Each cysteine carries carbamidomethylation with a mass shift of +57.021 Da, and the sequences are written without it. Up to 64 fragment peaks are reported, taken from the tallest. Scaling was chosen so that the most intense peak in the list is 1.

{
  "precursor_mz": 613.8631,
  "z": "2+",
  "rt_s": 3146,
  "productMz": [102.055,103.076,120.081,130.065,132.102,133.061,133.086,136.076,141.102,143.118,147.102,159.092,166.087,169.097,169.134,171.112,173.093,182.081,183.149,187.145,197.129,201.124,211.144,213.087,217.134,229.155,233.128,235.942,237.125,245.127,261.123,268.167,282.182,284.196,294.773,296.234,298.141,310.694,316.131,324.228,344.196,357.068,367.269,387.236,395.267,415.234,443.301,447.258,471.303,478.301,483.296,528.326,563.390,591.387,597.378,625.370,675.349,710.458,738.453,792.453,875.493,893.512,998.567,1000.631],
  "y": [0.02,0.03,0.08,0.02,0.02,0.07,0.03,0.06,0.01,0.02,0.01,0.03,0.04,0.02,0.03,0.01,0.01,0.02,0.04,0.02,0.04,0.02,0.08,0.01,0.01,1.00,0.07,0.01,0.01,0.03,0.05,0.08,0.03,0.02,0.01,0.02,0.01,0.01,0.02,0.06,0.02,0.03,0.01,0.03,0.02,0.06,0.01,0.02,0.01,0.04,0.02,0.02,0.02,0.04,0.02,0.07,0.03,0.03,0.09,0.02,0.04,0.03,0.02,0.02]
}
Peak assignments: y1+ 132.102 | y2+ 229.155 | b2+ 245.127 | b3+ 344.196 | b4+ 415.234 | b6+ 625.370 | b7+ 738.453 | b9+ 998.567 | y2-H2O+ 211.144 | a2+ 217.134 | a4+ 387.236 | a6+ 597.378 | a7+ 710.458 | internal AP-CO 141.102 | internal VA-CO 143.118 | internal AP 169.097 | internal PV-CO 169.134 | internal VA 171.112 | internal PV 197.129 | internal PY-CO 233.128 | internal PY 261.123 | internal PVA 268.167 | internal APL 282.182 | internal PLI 324.228 | internal APLI 395.267 | internal PVAPL 478.301 | internal PVAPLI 591.387 | imm F 120.081 | imm Y 136.076
Top hit: FPVAPLIPYPL
ID confidence: confident, 99%
Modified residues: none | Chemical formula: C64H95N11O13 | Error: +0.5 ppm | Bonds covered: 7 of 10 | Protein's organism: Homo sapiens | Residues the ladder does not order: F1-P2, P5-L6, P8-Y9

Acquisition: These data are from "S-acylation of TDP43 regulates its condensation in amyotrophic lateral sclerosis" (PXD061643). The origin of the sample is Homo sapiens. SH-SY5Y cells expressing TurboID-TDP43-Flag, its C244A mutant, or a control vector were incubated with 50 µM biotin for 16 h. Cells were lysed in RIPA or urea buffer, biotinylated proteins were pulled down with streptavidin beads, and samples were analysed on a Q Exactive. Recorded for this sample: strain: SH-SY5Y; material: cells; genotype: TurboID-TDP43 wild type; extract: streptavidin pull-down. The protease here was trypsin. Acquired on Q Exactive with HCD.